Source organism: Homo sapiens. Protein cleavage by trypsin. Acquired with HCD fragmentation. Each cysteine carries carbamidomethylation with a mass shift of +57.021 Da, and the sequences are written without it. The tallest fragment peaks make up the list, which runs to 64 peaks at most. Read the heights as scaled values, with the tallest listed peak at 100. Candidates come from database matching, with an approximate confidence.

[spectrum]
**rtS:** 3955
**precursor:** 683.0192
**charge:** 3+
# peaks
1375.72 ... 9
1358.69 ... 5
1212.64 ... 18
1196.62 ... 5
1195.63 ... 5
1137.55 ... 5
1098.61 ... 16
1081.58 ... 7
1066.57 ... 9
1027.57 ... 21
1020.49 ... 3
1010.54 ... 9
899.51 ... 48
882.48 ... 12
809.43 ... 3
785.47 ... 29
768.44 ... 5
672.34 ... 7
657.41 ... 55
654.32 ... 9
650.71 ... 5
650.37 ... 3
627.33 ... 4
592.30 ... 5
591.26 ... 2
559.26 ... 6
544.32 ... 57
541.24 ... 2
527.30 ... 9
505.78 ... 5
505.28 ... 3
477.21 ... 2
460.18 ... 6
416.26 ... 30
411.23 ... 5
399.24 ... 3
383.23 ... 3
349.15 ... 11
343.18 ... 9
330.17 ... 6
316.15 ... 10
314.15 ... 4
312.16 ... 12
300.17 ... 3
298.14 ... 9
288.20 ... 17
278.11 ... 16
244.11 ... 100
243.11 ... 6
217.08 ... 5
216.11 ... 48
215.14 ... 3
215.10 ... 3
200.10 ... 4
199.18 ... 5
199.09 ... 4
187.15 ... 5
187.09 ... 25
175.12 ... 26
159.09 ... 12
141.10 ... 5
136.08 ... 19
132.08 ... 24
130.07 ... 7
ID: GWVDTIYNAQNQLQQLR (0.99)
Calculated monoisotopic mass: 2046.0283 Da; Mass error: +3.7 ppm; Cleavages seen: 14 of 16; Protein: Pleckstrin homology domain-containing family G member 5 (PLEKHG5, O94827); Protein positions: 674-690; Taxon: Homo sapiens; Observed mass: 2046.036 Da
Assignments: 136.08 [immonium Y] | 159.09 [immonium W] | 175.12 [y_1+] | 187.15 [int. TI-CO] | 200.10 [int. AQ] | 215.10 [int. VD] | 215.14 [int. TI] | 216.11 [a_2+] | 217.08 [int. DT] | 243.11 [int. QN] | 244.11 [b_2+] | 278.11 [int. YN] | 288.20 [y_2+] | 312.16 [int. DTI-H2O] | 314.15 [int. NAQ] | 316.15 [int. VDT] | 330.17 [int. DTI] | 343.18 [b_3+] | 349.15 [int. YNA] | 399.24 [y_3-NH3+] | 416.26 [y_3+] | 477.21 [int. YNAQ] | 527.30 [y_4-NH3+] | 541.24 [b_5-H2O+] | 544.32 [y_4+] | 559.26 [b_5+] | 654.32 [b_6-H2O+] | 657.41 [y_5+] | 672.34 [b_6+] | 768.44 [y_6-NH3+] | 785.47 [y_6+] | 882.48 [y_7-NH3+] | 899.51 [y_7+] | 1010.54 [y_8-NH3+] | 1020.49 [b_9+] | 1027.57 [y_8+] | 1081.58 [y_9-NH3+] | 1098.61 [y_9+] | 1195.63 [y_10-NH3+] | 1212.64 [y_10+] | 1358.69 [y_11-NH3+] | 1375.72 [y_11+]